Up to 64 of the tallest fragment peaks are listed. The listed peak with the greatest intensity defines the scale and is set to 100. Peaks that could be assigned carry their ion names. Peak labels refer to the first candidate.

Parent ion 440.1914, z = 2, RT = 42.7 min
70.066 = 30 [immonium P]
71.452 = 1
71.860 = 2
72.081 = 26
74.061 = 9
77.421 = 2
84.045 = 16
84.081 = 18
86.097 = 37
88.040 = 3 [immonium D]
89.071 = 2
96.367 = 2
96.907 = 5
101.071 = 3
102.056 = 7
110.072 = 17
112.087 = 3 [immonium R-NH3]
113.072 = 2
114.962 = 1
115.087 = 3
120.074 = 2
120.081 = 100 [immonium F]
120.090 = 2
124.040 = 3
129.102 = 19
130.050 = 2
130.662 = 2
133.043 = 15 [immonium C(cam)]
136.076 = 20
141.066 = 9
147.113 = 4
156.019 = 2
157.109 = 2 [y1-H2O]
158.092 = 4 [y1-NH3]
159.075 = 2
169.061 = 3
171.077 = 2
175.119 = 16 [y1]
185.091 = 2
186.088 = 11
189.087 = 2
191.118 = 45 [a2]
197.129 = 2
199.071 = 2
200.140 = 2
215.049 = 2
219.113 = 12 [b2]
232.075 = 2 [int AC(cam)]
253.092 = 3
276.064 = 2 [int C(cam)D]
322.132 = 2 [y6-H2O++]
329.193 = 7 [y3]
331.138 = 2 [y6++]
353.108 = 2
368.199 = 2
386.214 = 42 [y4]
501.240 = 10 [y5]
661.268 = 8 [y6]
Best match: FAC(cam)DGPGR, 0.99
Chemical formula: C36H54N12O12S; Calculated monoisotopic mass: 878.3705 Da; Explained intensity: 55%; Observed mass: 878.368 Da; Order taken from the database: F1-A2, P6-G7

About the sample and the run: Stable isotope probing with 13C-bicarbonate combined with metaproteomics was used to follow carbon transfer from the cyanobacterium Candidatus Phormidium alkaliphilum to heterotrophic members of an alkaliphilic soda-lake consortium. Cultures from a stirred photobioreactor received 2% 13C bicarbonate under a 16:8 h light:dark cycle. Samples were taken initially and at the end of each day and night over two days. Recorded for this sample: organism: cyanobacterial consortium (Candidatus Phormidium alkaliphilum with heterotrophic bacteria); material: cell pellet; treatment: 13C-bicarbonate (2% 13C); setting: stirred photobioreactor, 16:8 h light:dark. For digestion, trypsin was used. MS2 spectra: HCD, acquired on Q Exactive.